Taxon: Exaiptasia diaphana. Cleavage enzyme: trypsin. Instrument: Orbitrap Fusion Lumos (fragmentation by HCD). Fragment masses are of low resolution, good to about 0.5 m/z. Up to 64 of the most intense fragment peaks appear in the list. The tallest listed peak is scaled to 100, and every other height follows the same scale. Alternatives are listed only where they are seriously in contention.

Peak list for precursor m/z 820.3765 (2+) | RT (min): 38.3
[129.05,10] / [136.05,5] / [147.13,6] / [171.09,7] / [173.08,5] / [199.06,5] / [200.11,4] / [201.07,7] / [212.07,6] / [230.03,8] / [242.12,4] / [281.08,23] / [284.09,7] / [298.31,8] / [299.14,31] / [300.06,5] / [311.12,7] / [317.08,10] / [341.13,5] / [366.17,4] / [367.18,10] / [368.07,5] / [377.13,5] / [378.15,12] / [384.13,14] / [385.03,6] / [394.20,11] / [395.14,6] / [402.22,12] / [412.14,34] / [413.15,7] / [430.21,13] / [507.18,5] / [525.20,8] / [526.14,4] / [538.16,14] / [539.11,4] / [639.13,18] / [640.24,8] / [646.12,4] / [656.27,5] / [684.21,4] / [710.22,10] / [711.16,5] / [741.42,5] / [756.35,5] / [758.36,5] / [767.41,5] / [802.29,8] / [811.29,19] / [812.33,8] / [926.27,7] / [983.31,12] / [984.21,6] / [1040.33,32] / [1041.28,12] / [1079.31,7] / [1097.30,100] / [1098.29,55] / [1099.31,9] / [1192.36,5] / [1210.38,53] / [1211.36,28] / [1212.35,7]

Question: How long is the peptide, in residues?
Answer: Number of residues: 17.

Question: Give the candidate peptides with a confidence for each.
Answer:
- GATSIIGGGDTATC[+57.0215]C[+57.0215]AK: 99%

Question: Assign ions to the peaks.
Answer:
147.13: y1
378.15: y3
538.16: y4
639.13: y5
710.22: y6
926.27: y8
983.31: y9
1040.33: y10
1097.30: y11
1210.38: y12
756.35: y15^2+
230.03: b3
317.08: b4
430.21: b5
201.07: y2-17
1079.31: y11-18
1192.36: y12-18
212.07: b3-18
299.14: b4-18
412.14: b5-18
525.20: b6-18
402.22: a5
129.05: b2 or y1-18
539.11: y4 isotope
640.24: y5 isotope
711.16: y6 isotope
984.21: y9 isotope
1041.28: y10 isotope
1098.29: y11 isotope
1211.36: y12 isotope

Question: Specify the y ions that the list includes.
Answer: y1, y3, y4, y5, y6, y8, y9, y10, y11, y12 and y15.

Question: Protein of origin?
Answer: Phosphoglycerate kinase (A0A913XBW2), residues 366 to 382.

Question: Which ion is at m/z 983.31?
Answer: Peak m/z 983.31 -> y9: the last 9 residues (GDTATCCAK), charge 1+.